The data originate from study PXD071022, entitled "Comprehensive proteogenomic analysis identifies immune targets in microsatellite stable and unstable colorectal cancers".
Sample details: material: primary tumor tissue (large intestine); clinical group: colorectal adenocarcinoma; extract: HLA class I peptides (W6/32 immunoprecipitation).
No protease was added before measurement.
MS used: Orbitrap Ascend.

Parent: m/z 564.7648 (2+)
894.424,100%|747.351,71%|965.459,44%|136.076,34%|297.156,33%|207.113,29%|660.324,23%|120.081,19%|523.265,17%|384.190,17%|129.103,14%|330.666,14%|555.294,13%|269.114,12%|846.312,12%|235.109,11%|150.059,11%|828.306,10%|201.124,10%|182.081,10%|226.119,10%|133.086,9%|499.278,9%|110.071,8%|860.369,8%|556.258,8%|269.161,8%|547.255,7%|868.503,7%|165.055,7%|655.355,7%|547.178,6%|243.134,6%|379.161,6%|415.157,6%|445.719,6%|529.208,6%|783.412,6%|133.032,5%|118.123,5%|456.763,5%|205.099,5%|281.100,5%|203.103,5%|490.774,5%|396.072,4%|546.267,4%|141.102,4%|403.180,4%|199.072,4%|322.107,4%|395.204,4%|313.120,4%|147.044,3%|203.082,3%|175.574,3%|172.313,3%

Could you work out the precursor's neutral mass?
First m/z − 1.00728, then × 2: 1127.515 Da.

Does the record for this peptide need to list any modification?
None to report.

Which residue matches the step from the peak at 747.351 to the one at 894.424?
It works out to 147.073, which fits phenylalanine (F) (residue mass 147.068).

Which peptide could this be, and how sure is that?
1) YAFSHQRGY | secure, 99%

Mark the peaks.
110.07 is H immonium | 120.08 is F immonium | 136.08 is Y immonium | 182.08 is y1 | 207.11 is a2 | 235.11 is b2 | 330.67 is y5²⁺ | 395.20 is y3 | 445.72 is b7²⁺ | 523.27 is y4 | 556.26 is prec-NH3²⁺ | 660.32 is y5 | 747.35 is y6 | 894.42 is y7 | 965.46 is y8